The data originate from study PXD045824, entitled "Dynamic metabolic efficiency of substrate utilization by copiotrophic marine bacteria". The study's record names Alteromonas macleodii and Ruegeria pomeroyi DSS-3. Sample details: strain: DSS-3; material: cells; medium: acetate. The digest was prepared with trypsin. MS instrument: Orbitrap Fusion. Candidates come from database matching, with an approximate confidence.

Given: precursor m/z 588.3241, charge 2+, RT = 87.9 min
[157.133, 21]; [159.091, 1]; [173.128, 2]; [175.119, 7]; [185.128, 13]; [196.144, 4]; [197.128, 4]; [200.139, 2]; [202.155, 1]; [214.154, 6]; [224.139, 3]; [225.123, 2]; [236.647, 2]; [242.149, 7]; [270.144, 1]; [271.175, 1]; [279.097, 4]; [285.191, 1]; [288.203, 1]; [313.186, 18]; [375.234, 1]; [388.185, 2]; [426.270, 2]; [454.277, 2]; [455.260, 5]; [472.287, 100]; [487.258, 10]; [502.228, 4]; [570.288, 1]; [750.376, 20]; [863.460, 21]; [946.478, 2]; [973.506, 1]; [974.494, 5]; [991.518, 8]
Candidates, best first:
#1 ALQLYDPSLR 99%
Mods: none | Elemental formula: C53H86N14O16 | Share of listed intensity explained: 90% | From protein: Small ribosomal subunit protein uS9 (rspI, Q5LSS4) | Location: 116-125 | Precursor neutral mass: 1174.634 Da | Residues whose order the peaks leave open: A1-L2, Y5-D6
Labelled peaks:
157.133,a2
175.119,y1
185.128,b2
214.154,internal LQ-CO
242.149,internal LQ
271.175,y2-NH3
279.097,internal YD
285.191,a3
288.203,y2
313.186,b3
375.234,y3
426.270,b4
454.277,y4-H2O
455.260,y4-NH3
472.287,y4
487.258,y8-H2O(2+)
570.288,y5-NH3
750.376,y6
863.460,y7
973.506,y8-H2O
974.494,y8-NH3
991.518,y8